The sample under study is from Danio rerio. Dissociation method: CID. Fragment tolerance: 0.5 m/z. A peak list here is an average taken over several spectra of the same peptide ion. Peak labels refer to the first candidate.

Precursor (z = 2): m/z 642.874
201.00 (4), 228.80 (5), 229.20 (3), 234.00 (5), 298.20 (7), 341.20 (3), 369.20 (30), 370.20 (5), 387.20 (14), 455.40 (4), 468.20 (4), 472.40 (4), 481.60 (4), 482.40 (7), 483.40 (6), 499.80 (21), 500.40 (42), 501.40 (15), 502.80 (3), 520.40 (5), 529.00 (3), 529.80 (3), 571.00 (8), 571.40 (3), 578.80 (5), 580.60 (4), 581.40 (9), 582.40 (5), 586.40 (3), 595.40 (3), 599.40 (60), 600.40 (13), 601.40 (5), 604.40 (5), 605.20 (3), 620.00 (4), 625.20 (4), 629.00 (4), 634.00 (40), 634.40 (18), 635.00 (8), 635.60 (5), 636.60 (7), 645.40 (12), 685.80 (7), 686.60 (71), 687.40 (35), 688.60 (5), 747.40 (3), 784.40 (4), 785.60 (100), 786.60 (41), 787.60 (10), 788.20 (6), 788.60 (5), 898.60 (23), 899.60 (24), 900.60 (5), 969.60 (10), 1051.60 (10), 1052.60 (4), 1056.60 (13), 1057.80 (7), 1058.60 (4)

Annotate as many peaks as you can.
686.60: y6; 785.60: y7 +V; 898.60: y8 +I; 969.60: y9 +A; 1056.60: y10 +S; 229.20: b2 +DL; 387.20: b4 +SA; 500.40: b5 +I; 599.40: b6 +V; 1051.60: b10; 298.20: b3-H2O; 369.20: b4-H2O; 482.40: b5-H2O; 581.40: b6-H2O; 472.40: a5; 634.00: p-H2O²⁺; 501.40: b5 M+1; 582.40: b6-H2O M+1; 600.40: b6 M+1; 687.40: y6 M+1; 786.60: y7 M+1; 1052.60: b10 M+1

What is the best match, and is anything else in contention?
DLSAIVPELLSK (confidence 99%)

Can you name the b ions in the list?
b2, b4, b5, b6 and b10.

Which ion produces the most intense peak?
What appears at m/z 785.60 is y7, namely the last 7 residues (VPELLSK), charge 1+.

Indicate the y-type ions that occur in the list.
y6, y7, y8, y9 and y10.

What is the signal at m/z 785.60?
The ion y7 gives the peak at m/z 785.60; it corresponds to the last 7 residues (VPELLSK), charge 1+.